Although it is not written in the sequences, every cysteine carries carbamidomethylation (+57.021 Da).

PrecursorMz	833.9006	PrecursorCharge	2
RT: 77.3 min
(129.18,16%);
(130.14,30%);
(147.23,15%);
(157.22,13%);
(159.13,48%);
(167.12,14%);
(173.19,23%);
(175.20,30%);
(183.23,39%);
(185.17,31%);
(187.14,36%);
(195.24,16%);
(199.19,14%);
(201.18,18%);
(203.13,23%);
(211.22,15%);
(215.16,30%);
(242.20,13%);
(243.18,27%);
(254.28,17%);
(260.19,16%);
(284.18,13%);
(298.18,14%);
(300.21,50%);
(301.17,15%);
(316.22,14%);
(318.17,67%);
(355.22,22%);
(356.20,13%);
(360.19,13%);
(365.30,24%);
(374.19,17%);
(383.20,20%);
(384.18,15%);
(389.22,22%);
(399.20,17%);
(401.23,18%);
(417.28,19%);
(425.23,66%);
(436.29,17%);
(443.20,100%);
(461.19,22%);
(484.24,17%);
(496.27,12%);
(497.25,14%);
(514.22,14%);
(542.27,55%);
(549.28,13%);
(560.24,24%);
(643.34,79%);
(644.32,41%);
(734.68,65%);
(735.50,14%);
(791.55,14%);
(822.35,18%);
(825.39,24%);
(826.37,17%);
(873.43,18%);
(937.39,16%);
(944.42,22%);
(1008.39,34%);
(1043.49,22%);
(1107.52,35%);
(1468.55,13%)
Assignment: [Gln->pyro-Glu]-QFTTVVADTGDIAAM[Oxidation]K (0.99)
PTMs: cyclisation to pyroglutamate on the N-terminus and oxidation on M15; Molecular formula: C72H115N17O26S; Calculated monoisotopic mass: 1665.7920 Da; Intensity explained: 27%; Bond coverage: 10 of 15; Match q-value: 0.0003; Neutral mass: 1665.787 Da
Annotation: 129.18 [y1-H2O], 130.14 [y1-NH3], 147.23 [y1], 242.20 [b2-NH3], 360.19 [b3], 365.30 [y3], 436.29 [y4], 443.20 [b4-H2O], 461.19 [b4], 542.27 [b5-H2O], 549.28 [y5], 560.24 [b5], 822.35 [y8], 937.39 [y9], 1008.39 [y10], 1107.52 [y11]

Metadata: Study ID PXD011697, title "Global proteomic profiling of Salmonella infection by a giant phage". The origin of the sample is Salmonella phage SPN3US. Sample conditions: material: cells; medium: M9CA medium with glucose. Proteolysis: trypsin. These spectra were measured on Orbitrap Fusion Lumos. MS2 resolution: low (0.5 m/z tolerance).